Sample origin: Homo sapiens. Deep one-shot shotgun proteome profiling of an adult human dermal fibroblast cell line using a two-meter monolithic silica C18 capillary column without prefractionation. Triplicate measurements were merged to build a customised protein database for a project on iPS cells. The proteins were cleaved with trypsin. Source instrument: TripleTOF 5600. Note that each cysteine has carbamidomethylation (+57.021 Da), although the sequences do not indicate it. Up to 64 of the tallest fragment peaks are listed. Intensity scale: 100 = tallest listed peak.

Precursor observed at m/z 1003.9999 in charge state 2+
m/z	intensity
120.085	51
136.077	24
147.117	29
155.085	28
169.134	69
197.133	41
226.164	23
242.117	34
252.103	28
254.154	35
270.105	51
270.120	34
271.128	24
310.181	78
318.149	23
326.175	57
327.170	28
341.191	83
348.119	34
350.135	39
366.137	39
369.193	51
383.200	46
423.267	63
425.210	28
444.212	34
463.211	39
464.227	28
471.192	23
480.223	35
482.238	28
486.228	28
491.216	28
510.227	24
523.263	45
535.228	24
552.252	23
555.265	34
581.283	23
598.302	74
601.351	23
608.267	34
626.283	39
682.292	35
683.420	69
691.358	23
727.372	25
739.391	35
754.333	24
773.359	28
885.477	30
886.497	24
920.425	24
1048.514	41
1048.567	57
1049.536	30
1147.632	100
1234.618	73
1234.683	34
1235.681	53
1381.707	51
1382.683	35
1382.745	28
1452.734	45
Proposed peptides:
#1 MRHGFSGIPITETGTMGSK 0.60
#2 NGPVEGAFSVYSDFLLYK at M+1 0.15
#3 anything else 0.25
The fragments do not clearly separate these candidates.
Observed mass: 2005.985 Da
Fragment assignments under the best match: 120.085 imm(F) | 271.128 b2-NH3 | 425.210 b3 | 464.227 b4-H2O | 482.238 b4 | 523.263 y5 | 773.359 b7 | 1234.618 y12